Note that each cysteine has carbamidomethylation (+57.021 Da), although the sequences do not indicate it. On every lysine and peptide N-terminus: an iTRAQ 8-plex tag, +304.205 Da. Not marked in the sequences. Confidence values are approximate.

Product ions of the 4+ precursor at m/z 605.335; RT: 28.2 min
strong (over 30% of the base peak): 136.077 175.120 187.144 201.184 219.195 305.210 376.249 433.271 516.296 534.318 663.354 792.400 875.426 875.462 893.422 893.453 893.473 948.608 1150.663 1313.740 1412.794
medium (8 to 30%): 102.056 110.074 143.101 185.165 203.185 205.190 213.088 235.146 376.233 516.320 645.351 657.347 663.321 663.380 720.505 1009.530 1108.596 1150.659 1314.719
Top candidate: AGTEETIVYSDIDLKR
Confidence: confident, 99%
Elemental formula: C92[13C]14H176N26[15N]2O35
Calculated monoisotopic mass: 2417.3263 Da
Matched intensity: 59%
Cleavages seen: 12 of 15
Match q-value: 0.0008
Neutral mass: 2417.311 Da
Order not shown by the fragments: S10-D11, I12-D13, L14-K15
Fragment annotation: y1 = 175.120; y3 = 720.505; y5 = 948.608; y7 = 1150.663; y8 = 1313.740; y9 = 1412.794; b1 = 376.249; b2 = 433.271; b3 = 534.318; b4 = 663.354; b5 = 792.400; b6 = 893.453; b4-H2O = 645.351; b6-H2O = 875.426; E immonium = 102.056; Y immonium = 136.077; intact tag = 305.210

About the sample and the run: Biological source: Felis catus. Conditions of this sample: time: 7 days post-infection. Cleaved with trypsin. Measurements were performed with TripleTOF 5600 as the instrument.